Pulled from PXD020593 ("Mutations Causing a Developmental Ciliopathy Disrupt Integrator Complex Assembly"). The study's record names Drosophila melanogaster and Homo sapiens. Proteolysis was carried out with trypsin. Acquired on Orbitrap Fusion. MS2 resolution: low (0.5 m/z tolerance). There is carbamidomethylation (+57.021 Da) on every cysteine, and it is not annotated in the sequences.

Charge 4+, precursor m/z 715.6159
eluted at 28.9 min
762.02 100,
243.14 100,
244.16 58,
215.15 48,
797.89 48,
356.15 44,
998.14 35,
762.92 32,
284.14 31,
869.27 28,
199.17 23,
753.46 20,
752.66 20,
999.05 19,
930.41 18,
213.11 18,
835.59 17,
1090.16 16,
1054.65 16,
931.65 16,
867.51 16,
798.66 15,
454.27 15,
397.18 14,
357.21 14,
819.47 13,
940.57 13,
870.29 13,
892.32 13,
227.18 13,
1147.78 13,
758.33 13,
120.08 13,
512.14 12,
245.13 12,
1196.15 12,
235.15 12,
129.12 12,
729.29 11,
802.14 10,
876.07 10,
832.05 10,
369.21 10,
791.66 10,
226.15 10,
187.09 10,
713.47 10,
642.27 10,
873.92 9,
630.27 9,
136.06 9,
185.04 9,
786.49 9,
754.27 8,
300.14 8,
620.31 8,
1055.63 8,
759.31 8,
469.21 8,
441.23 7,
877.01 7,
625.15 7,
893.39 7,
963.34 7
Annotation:
ion	m/z
y1-H2O	129.12
immonium Y	136.06
a2	215.15
y2-H2O	226.15
b2	243.14
y2	244.16
b3	356.15
y3	357.21
a4	441.23
y4	454.27
b4	469.21
y6	642.27
y13^2	713.47
y7	729.29
y14^2	762.02
b14^2	786.49
y22^3	797.89
y15^2	819.47
y16^2	876.07
y8	892.32
y8 iso1	893.39
y17^2	940.57
y18^2	998.14
y19^2	1054.65
y20^2	1090.16
y21^2	1147.78
y22^2	1196.15
Sequence: IEILPDALDELDPHSHTAYSSTPLPK 99%
Modified residues: none
Molecular formula: C128H199N31O43
Precursor error: +0.2 ppm
Cleavages seen: 19 of 25
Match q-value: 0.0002